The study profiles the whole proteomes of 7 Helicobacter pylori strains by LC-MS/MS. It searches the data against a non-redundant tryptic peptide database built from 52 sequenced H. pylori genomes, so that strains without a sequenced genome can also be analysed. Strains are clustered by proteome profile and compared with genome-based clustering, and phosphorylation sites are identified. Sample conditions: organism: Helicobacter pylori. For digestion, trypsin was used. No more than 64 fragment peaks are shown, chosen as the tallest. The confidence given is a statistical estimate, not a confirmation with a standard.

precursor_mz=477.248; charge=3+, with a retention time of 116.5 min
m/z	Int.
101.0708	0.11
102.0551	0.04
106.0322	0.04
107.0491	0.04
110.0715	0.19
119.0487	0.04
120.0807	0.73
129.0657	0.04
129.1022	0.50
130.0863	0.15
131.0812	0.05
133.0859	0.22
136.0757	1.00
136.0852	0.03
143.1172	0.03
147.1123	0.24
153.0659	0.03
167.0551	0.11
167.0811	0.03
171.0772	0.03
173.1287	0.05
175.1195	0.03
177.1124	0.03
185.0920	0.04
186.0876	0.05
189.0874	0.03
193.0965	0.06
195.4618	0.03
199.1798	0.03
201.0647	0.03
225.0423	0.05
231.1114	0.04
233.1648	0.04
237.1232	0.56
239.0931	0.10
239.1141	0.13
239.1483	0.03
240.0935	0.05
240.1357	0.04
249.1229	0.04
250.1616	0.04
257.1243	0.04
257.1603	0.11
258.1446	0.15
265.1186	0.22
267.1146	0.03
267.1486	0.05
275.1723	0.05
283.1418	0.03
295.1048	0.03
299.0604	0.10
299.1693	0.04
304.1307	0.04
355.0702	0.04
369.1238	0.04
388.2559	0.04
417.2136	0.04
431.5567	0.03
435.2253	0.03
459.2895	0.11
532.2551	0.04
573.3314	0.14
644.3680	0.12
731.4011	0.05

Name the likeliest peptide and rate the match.
TYLGYTSANAIQK
How sure: near certain
Close rivals: none

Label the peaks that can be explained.
136.0757 → Imm-Y
237.1232 → a2
129.1022 → y1-H2O
147.1123 → y1
265.1186 → b2
258.1446 → y2-NH3
130.0863 → y1-NH3
573.3314 → y5
644.3680 → y6
101.0708 → Imm-Q
459.2895 → y4
257.1603 → y2-H2O
186.0876 → AN internal
275.1723 → y2
731.4011 → y7
388.2559 → y3
417.2136 → b4-H2O
299.1693 → NAI internal
257.1243 → ANA internal
435.2253 → b4
171.0772 → TS-H2O internal
189.0874 → TS internal

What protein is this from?
Aminotransferase class I/classII large domain-containing protein (BB406_04045, A0AAE5NYL4, Helicobacter pylori), residues 257 to 269; the same sequence is also encoded elsewhere (other genes: 30).